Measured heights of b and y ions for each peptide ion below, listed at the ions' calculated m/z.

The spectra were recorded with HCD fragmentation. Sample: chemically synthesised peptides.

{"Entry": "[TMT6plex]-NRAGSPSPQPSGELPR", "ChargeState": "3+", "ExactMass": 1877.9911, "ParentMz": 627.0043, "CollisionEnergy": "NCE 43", "ions": {"175.119": [17, "y1"],"250.661": [5, "b2^2"],"272.172": [20, "y2"],"314.690": [3, "b4^2"],"344.213": [21, "b1"],"358.206": [15, "b5^2"],"378.206": [6, "y7^2"],"385.256": [24, "y3"],"406.732": [5, "b6^2"],"450.248": [29, "b7^2"],"498.775": [10, "b8^2"],"500.314": [3, "b2"],"514.298": [2, "y4"],"562.804": [36, "b9^2"],"571.320": [14, "y5"],"628.373": [3, "b4"],"654.847": [4, "b11^2"],"658.352": [27, "y6"],"683.357": [6, "b12^2"],"715.405": [9, "b5"],"747.879": [15, "b13^2"],"755.405": [100, "y7"],"804.421": [1, "b14^2"],"812.458": [1, "b6"],"852.947": [2, "b15^2"],"883.463": [10, "y8"],"899.490": [13, "b7"],"980.516": [14, "y9"],"996.542": [1, "b8"],"1067.548": [3, "y10"],"1124.601": [4, "b9"],"1164.601": [2, "y11"]}}

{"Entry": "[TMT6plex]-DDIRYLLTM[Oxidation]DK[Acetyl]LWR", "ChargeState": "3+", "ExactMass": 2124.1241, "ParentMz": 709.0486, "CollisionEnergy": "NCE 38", "ions": {"175.119": [21, "y1"],"345.197": [9, "b1"],"361.198": [4, "y2"],"365.208": [15, "b4^2"],"446.740": [3, "b5^2"],"460.224": [100, "b2"],"474.282": [3, "y3"],"503.282": [8, "b6^2"],"559.824": [4, "b7^2"],"573.308": [5, "b3"],"610.348": [2, "b8^2"],"644.388": [30, "y4"],"729.409": [1, "b4"],"741.379": [5, "b10^2"],"759.415": [6, "y5"],"826.432": [6, "b11^2"],"833.461": [9, "y12^2"],"882.974": [2, "b12^2"],"1007.498": [2, "y7"]}}

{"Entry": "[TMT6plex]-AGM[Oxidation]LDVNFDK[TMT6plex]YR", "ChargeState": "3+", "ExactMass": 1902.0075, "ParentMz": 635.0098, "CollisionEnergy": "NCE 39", "ions": {"120.081": [11, "immonium F"],"175.119": [34, "y1"],"301.207": [18, "b1"],"338.182": [7, "y2"],"348.224": [82, "y3^2"],"358.229": [13, "b2"],"405.737": [5, "y4^2"],"479.271": [6, "y5^2"],"505.264": [11, "b3"],"536.293": [6, "y6^2"],"585.827": [100, "y7^2"],"618.348": [3, "b4"],"643.341": [7, "y8^2"],"695.440": [9, "y3"],"699.883": [8, "y9^2"],"733.375": [10, "b5"],"783.424": [1, "b10^2"],"810.467": [4, "y4"],"832.444": [5, "b6"],"864.955": [1, "b11^2"],"957.536": [3, "y5"],"1071.578": [5, "y6"],"1170.647": [2, "y7"],"1285.674": [2, "y8"]}}

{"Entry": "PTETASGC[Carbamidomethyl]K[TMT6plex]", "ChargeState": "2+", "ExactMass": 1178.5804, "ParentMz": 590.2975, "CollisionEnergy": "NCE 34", "ions": {"199.108": [38, "b2"],"328.150": [26, "b3"],"376.276": [31, "y1"],"429.198": [24, "b4"],"536.306": [17, "y2"],"593.328": [81, "y3"],"680.360": [100, "y4"],"751.397": [63, "y5"],"852.445": [45, "y6"],"981.487": [31, "y7"]}}